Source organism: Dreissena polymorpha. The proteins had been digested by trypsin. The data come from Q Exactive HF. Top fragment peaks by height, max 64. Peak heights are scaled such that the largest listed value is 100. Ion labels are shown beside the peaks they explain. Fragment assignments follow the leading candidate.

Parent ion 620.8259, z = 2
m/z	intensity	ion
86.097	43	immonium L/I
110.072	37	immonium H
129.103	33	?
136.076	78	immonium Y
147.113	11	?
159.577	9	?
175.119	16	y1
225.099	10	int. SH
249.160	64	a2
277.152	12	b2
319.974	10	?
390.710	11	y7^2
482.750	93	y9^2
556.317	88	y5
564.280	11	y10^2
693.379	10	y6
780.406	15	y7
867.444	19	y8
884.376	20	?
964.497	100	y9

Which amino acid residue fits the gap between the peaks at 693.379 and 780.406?
Measured gap 87.027 versus residue mass 87.032: a match to serine (S).

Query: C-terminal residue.
It is arginine (R).

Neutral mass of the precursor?
1239.637 Da [(m/z − 1.00728) × 2].

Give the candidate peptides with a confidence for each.
IYPSSHPNGIR
Posterior probability: 0.99

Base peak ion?
The m/z 964.497 peak is y9, meaning the last 9 residues (PSSHPNGIR), charge 1+.

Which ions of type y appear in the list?
y1, y5, y6, y7, y8, y9 and y10.